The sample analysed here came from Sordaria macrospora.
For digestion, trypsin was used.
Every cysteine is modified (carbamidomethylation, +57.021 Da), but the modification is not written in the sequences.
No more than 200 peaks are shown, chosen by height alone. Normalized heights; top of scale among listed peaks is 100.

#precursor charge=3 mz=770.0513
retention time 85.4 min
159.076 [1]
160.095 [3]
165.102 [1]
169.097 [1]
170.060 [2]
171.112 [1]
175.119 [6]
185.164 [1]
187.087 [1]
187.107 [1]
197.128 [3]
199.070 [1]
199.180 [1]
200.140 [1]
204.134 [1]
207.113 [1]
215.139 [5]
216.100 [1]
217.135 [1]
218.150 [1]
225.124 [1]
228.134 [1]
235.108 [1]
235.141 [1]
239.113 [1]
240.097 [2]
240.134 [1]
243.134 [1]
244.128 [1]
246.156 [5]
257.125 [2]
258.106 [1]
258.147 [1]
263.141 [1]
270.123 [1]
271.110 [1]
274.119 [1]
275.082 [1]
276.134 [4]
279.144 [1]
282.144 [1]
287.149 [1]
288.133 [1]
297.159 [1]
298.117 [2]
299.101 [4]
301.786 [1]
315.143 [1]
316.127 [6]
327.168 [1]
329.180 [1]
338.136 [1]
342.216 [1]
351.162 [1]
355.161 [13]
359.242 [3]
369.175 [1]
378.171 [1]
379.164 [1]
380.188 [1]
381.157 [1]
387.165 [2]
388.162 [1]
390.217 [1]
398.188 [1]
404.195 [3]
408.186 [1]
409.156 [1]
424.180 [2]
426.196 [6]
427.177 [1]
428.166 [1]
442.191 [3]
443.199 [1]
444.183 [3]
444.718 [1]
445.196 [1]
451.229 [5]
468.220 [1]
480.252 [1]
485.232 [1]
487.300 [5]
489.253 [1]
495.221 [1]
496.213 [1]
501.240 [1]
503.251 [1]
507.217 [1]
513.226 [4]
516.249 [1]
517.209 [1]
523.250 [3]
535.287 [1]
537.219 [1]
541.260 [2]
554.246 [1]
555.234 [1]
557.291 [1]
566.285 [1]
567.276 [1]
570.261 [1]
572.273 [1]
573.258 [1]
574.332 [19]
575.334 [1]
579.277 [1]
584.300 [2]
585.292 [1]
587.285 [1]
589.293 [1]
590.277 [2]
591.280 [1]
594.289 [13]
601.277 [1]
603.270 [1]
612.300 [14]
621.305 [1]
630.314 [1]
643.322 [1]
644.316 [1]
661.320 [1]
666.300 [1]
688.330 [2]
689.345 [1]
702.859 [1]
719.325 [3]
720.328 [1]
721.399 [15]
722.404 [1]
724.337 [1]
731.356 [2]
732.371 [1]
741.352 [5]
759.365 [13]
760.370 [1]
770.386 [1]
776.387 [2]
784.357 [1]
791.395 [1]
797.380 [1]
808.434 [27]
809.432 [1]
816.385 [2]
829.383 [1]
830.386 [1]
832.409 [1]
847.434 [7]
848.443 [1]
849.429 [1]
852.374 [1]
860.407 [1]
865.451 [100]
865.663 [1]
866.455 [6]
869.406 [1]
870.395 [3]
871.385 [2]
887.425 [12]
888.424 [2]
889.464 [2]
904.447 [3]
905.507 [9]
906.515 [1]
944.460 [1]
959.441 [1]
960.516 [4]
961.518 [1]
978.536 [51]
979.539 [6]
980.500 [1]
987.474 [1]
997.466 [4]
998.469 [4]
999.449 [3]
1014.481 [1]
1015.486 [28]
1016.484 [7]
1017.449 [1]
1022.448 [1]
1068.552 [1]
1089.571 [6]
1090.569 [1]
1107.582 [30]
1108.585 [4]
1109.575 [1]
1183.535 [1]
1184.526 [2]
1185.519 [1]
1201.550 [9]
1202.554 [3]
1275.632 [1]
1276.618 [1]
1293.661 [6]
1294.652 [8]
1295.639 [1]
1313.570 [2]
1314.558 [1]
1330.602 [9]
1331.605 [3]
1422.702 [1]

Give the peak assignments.
y8+ 865.451, y9+ 978.536, y10+ 1107.582, b9+ 1015.486, y7+ 808.434, y5+ 574.332, y6+ 721.399, b6+ 612.300, internal PQE 355.161, b7+ 759.365, b6-H2O+ 594.289, b8+ 887.425, b10+ 1201.550, b11+ 1330.602, y8-H2O+ 847.434, b9+ iso1 1016.484, y11+ 1293.661, internal WE 316.127, y1+ 175.119, y9+ iso1 979.539, b4+ 426.196, y8+ iso1 866.455, y10-H2O+ 1089.571, internal EI-CO 215.139, b7-H2O+ 741.352, y2+ 246.156, y4+ 487.300, b9-H2O+ 997.466, y9-H2O+ 960.516, y10+ iso1 1108.585, b5+ 513.226, internal FQ 276.134, b9-H2O+ iso1 998.469, b8-NH3+ 870.395, internal FQQ 404.195, b10+ iso1 1202.554, y3+ 359.242, internal PQES 442.191, b11+ iso1 1331.605, internal WE-H2O 298.117, b11-NH3+ 1313.570, a6+ 584.300, b10-NH3+ 1184.526, y15-H2O++ 889.464, internal PQESV 541.260, b8+ iso1 888.424, internal QE-H2O 240.097, internal PQESVF 688.330, internal QQ 257.125, b8-H2O+ 869.406, internal QW 315.143, internal SQ 216.100, y6+ iso1 722.404, internal SF-CO 207.113, internal IG 171.112, internal WE-CO 288.133, y8-H2O+ iso1 848.443, b10-NH3+ iso1 1185.519, internal EI-H2O 225.124, y11-NH3+ 1276.618, y11-H2O+ 1275.632, y5+ iso1 575.334, internal SF 235.108, b5-H2O+ 495.221, y10-H2O+ iso1 1090.569, internal QW-CO 287.149, internal EI 243.134, y7-NH3+ 791.395, b2+ 169.097, y7+ iso1 809.432, internal SV 187.107, internal GSFS 379.164, internal SQI 329.180, b7+ iso1 760.370, b3+ 297.159, a5+ 485.232, y12-NH3++ 702.859, y3-NH3+ 342.216, b4-H2O+ 408.186, b3-H2O+ 279.144, internal QE 258.106, y9-H2O+ iso1 961.518

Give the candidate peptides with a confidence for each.
APQESVFQQWEIGSFSQIAR - 99%

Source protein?
EKC/KEOPS complex subunit BUD32 (SMACR_07583, A0A8S8ZHZ3), residues 110 to 129.